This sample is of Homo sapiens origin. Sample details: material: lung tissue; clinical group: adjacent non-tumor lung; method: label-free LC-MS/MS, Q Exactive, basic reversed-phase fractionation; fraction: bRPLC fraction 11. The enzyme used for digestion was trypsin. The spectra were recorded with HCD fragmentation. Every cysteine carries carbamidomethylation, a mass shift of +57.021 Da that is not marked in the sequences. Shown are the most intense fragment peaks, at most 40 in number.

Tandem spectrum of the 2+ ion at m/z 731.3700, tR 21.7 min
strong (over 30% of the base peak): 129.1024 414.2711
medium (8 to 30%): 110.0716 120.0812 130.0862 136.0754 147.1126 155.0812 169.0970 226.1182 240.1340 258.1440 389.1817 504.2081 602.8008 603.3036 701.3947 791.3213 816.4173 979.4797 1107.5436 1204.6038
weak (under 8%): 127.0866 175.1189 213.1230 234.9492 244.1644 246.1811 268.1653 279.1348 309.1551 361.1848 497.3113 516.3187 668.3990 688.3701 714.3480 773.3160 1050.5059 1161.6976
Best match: KEPGAYDWTPAVK (confidence 99%)
Calculated monoisotopic mass: 1460.7300 Da | Intensity explained: 83% | Bond coverage: 9 of 12 | Organism: Homo sapiens
Peaks accounted for: 127.0866: internal-PG-CO, 129.1024: y1-H2O, 130.0862: y1-NH3, 136.0754: imm. Y, 147.1126: y1, 155.0812: internal-PG, 169.0970: internal-PA, 226.1182: internal-PGA, 240.1340: b2-H2O, 246.1811: y2, 258.1440: b2, 268.1653: internal-PAV, 389.1817: internal-PGAY, 414.2711: y4, 497.3113: y5-H2O, 504.2081: internal-PGAYD, 602.8008: y11 2+, 603.3036: y11 2+ isotope, 701.3947: y6, 816.4173: y7, 979.4797: y8, 1050.5059: y9, 1107.5436: y10, 1204.6038: y11